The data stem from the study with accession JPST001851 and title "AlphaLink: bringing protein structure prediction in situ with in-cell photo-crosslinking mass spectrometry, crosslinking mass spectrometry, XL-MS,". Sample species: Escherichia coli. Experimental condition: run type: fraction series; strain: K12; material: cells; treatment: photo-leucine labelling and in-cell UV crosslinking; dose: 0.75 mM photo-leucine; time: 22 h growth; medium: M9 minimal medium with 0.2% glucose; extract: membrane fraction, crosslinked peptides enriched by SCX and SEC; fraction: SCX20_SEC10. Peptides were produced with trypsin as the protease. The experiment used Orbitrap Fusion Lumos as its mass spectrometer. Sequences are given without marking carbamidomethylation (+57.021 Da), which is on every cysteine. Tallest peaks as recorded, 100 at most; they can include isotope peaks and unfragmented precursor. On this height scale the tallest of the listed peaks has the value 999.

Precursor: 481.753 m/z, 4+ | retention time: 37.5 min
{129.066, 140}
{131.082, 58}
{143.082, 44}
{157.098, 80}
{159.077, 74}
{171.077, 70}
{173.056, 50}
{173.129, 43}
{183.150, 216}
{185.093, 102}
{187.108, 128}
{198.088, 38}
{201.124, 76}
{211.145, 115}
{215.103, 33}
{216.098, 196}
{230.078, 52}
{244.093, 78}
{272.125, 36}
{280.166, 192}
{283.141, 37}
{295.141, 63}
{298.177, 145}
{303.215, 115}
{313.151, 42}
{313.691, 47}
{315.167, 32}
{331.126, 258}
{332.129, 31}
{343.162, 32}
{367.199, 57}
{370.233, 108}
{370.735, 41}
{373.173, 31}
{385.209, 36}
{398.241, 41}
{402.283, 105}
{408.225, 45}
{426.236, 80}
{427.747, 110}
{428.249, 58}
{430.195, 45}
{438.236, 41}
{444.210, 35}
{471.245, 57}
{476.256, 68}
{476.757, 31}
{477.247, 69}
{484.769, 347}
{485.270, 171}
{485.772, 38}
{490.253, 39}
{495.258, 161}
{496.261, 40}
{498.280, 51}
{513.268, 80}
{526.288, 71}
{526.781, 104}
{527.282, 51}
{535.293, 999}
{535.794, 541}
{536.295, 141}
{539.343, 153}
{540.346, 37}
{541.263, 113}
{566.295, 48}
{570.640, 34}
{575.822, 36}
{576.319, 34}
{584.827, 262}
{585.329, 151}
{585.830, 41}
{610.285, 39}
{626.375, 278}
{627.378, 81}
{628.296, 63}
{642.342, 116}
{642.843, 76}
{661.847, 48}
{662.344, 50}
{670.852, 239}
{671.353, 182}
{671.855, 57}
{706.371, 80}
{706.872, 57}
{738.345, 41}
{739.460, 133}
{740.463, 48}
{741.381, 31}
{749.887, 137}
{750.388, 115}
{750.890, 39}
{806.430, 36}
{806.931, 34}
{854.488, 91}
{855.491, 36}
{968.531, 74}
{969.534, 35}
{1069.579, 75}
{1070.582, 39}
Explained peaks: y2+ at 303.215, y3+ at 402.283, y4+ at 539.343, y5+ at 626.375, y5++ at 313.691, y6+ at 739.460, y6++ at 370.233, y7+ at 854.488, y7++ at 427.747, y8+ at 968.531, y8++ at 484.769, y9+ at 1069.579, y9++ at 535.293, y10++ at 584.827, y11++ at 642.342, y12++ at 670.852, y13++ at 706.371, y13+++ at 471.245, y14++ at 749.887, y15++ at 806.430, b2+ at 129.066, b3+ at 216.098, b4+ at 313.151, b5+ at 426.236, b6+ at 513.268, y8-NH3++ at 476.256, y9-H2O++ at 526.288, y9-NH3++ at 526.781, y10-H2O++ at 575.822, y12-H2O++ at 661.847, y12-NH3++ at 662.344, b3-H2O+ at 198.088, b4-H2O+ at 295.141, b5-H2O+ at 408.225, b6-H2O+ at 495.258, b7-H2O+ at 566.295, b9-H2O+ at 738.345, a5+ at 398.241, a6+ at 485.270, prec-H2O++++ at 477.247, int. AS-CO at 131.082, int. SP-CO at 157.098, int. AS at 159.077, int. GD at 173.056, int. LS-CO at 173.129, int. PL-CO at 183.150, int. SP at 185.093, int. DV-CO at 187.108, int. LS at 201.124, int. PL at 211.145, int. DV at 215.103, int. ND at 230.078, int. AGD at 244.093, int. GDV at 272.125, int. SPL-H2O at 280.166, int. SPL at 298.177, int. VTN at 315.167, int. TND at 331.126, int. NDL at 343.162, int. GDVT at 373.173, int. SPLS at 385.209, int. DVTN at 430.195, int. TNDL at 444.210, int. PLSAGD at 541.263, int. TND isotope at 332.129, y6++ isotope at 370.735, y7++ isotope at 428.249, y8-NH3++ isotope at 476.757, b6-H2O+ isotope at 496.261, y9-NH3++ isotope at 527.282, y9++ isotope at 535.794, y9++ 2nd isotope at 536.295, y4+ isotope at 540.346, y10-H2O++ isotope at 576.319, y10++ isotope at 585.329, y10++ 2nd isotope at 585.830, y5+ isotope at 627.378, y11++ isotope at 642.843, y12++ isotope at 671.353, y12++ 2nd isotope at 671.855, y13++ isotope at 706.872, y6+ isotope at 740.463, y14++ isotope at 750.388, y14++ 2nd isotope at 750.890, y15++ isotope at 806.931, y7+ isotope at 855.491, y8+ isotope at 969.534, y9+ isotope at 1070.582
ID: GASPLSAGDVTNDLSHVRK
How sure: 0.99
Could also be: -
Modified residues: none | Intensity explained: 94% | Backbone bonds with an ion: 16 of 18 | Precursor neutral mass: 1922.983 Da | Residues whose order the peaks leave open: G1-A2, R18-K19